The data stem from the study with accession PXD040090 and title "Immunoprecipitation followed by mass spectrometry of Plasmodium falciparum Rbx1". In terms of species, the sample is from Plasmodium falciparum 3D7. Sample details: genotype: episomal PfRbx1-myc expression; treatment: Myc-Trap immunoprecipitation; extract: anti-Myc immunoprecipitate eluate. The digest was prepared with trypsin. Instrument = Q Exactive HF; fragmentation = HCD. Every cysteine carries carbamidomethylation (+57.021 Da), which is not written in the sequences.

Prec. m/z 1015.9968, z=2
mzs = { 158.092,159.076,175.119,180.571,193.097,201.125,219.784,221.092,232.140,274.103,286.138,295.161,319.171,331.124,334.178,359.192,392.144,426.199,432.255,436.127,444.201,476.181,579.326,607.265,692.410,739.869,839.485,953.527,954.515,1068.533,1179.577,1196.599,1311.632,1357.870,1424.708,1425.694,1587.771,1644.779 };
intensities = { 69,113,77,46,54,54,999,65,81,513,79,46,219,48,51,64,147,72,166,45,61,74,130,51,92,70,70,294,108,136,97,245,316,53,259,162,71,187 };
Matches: {"TGDIGYIDQDNFLFISGR": "secure"}
Elemental formula: C91H135N23O30; Precursor mass error: +2.2 ppm; Intensity explained: 64%; Cleavages seen: 16 of 17; From protein: Acyl-CoA synthetase (PF3D7_0619500, C6KT35); Neutral mass: 2029.979 Da; Order not fixed by the main ion series: T1-G2
Fragment assignments: 274.103 = b3, 1311.632 = y11, 953.527 = y8, 1424.708 = y12, 1196.599 = y10, 319.171 = y3, 1644.779 = y14, 432.255 = y4, 1068.533 = y9, 579.326 = y5, 159.076 = b2, 1179.577 = y10-NH3, 692.410 = y6, 232.140 = y2, 286.138 = internal-GDI, 175.119 = y1, 426.199 = b5-H2O, 1587.771 = y13, 839.485 = y7, 158.092 = y1-NH3, 221.092 = internal-GY, 444.201 = b5, 193.097 = internal-GY-CO, 607.265 = b6